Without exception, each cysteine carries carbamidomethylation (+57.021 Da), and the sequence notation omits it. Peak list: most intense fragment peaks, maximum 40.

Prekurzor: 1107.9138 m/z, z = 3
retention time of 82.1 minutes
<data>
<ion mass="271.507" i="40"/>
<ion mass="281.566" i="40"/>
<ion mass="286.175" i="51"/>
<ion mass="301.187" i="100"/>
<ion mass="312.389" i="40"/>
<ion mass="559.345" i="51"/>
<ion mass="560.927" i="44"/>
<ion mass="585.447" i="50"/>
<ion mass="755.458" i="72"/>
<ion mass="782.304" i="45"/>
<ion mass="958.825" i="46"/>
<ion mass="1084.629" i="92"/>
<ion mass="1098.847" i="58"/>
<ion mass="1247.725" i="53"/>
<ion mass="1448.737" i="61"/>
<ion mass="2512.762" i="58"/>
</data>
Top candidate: SVVLMSHLGRPDGVPM[+15.9949]PDK[+42.0106]YSLEPVAVELK
Certainty: very weak
Also possible: SVVLM[+15.9949]SHLGRPDGVPMPDK[+42.0106]YSLEPVAVELK (very weak)
Annotated peaks (top candidate): b3 (286.175); y5 (559.345); y7 (755.458); y10 (1084.629)

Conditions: Sample species: Homo sapiens. Conditions of this sample: strain: SGBS; material: differentiating adipocytes (cells); treatment: adipogenic differentiation; extract: acetyl-lysine immunoaffinity enriched peptides. The peptides result from digestion with trypsin. Analysis was carried out on Q Exactive HF.